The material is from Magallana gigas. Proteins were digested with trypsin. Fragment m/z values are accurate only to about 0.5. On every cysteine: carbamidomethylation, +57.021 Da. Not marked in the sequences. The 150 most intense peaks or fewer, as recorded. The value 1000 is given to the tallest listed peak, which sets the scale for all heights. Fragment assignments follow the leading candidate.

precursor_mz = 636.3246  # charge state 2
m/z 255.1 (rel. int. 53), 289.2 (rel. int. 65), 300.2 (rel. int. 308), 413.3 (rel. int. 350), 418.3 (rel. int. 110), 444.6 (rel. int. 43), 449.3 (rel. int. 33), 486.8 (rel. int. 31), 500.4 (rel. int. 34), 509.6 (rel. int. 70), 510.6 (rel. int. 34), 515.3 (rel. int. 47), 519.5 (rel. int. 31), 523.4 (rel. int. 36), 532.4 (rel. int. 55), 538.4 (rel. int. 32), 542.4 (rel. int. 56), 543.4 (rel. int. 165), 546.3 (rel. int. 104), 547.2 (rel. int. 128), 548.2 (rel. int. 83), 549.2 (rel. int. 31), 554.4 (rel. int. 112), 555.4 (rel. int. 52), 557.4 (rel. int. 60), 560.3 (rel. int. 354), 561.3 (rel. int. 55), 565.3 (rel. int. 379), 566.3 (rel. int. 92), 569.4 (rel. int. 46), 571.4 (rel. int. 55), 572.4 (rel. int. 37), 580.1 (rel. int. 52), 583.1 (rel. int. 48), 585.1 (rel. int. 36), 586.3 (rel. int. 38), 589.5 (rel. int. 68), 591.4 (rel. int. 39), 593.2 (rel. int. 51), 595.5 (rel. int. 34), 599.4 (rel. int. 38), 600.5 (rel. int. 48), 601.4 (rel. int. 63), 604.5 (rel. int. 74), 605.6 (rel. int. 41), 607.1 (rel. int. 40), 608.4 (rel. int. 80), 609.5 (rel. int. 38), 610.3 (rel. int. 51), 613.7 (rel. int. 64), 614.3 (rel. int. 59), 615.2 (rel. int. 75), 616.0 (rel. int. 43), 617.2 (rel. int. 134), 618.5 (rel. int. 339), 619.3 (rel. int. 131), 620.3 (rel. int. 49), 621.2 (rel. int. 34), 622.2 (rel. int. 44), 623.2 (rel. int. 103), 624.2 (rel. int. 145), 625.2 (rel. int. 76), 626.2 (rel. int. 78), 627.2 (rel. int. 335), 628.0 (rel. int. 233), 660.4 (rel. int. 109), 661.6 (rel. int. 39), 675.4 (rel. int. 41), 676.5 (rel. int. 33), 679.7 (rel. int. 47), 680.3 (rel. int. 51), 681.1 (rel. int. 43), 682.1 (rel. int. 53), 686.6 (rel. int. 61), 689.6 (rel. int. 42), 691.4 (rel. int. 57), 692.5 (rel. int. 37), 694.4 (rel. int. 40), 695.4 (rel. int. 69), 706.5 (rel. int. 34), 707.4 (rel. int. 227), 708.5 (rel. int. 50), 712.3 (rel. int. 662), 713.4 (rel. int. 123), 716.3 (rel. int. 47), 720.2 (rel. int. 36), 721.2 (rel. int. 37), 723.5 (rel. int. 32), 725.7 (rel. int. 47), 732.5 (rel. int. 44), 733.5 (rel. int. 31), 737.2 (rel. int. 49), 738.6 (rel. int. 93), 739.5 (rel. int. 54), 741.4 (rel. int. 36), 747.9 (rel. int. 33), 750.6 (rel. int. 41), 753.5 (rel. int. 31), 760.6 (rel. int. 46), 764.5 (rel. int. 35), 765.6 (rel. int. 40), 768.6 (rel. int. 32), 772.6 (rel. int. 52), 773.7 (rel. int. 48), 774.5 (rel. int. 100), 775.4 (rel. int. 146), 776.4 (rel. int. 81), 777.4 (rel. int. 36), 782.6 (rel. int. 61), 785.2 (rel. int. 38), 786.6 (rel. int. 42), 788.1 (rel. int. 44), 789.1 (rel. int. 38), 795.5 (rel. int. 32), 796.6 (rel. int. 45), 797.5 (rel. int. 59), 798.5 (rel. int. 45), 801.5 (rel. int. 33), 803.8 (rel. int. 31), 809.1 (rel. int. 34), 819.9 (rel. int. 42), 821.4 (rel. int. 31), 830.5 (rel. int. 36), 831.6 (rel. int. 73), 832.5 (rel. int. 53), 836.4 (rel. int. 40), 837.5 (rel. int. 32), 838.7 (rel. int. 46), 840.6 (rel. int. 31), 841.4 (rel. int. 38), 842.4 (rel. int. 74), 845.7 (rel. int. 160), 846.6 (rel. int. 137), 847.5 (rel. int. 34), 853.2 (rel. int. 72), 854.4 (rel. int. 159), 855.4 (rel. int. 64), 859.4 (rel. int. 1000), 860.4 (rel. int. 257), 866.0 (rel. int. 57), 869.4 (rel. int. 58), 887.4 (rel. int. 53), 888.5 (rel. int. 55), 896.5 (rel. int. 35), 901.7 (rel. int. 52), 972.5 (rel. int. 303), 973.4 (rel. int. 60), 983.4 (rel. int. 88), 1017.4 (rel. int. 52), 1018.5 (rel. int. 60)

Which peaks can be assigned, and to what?
y2: 289.2
y3: 418.3
y4: 565.3
y5: 712.3
y6: 859.4
y7: 972.5
y8++: 543.4
b3: 300.2
b4: 413.3
b5: 560.3
b6: 707.4
b7: 854.4
b8: 983.4
y4-H2O: 547.2
y5-H2O: 694.4
y6-H2O: 841.4
parent-H2O++: 627.2
b5 isotope: 561.3
y4 isotope: 566.3
b6 isotope: 708.5
y5 isotope: 713.4
b7 isotope: 855.4
y6 isotope: 860.4
y7 isotope: 973.4

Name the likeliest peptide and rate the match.
DALLFFFENR (prob. 99%)